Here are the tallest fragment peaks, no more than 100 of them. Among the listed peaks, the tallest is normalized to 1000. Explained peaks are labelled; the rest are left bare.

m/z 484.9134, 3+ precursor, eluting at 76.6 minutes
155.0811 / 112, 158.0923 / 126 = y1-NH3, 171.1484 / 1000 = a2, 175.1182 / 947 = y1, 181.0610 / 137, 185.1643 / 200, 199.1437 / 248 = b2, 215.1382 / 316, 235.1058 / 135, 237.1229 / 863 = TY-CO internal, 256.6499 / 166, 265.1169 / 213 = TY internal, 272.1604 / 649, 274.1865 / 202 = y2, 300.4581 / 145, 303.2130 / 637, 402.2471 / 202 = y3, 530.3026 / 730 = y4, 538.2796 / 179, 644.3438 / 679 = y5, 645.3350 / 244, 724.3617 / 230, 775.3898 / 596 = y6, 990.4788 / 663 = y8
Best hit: VVTYSQMNQQVR
Conf.: 99%
Modifications: none | Formula: C61H101N19O20S | Theoretical neutral mass: 1451.7191 Da | Bond coverage: 8 of 11 | Order taken from the database: T3-Y4, S5-Q6

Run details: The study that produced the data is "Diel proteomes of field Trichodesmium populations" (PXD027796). Sample details: organism: Trichodesmium; material: colonies of mixed morphology; setting: open ocean surface, subtropical Atlantic; extract: SDS protein extract, tryptic digest. Protein cleavage by trypsin. The peptides were measured on Q Exactive HF.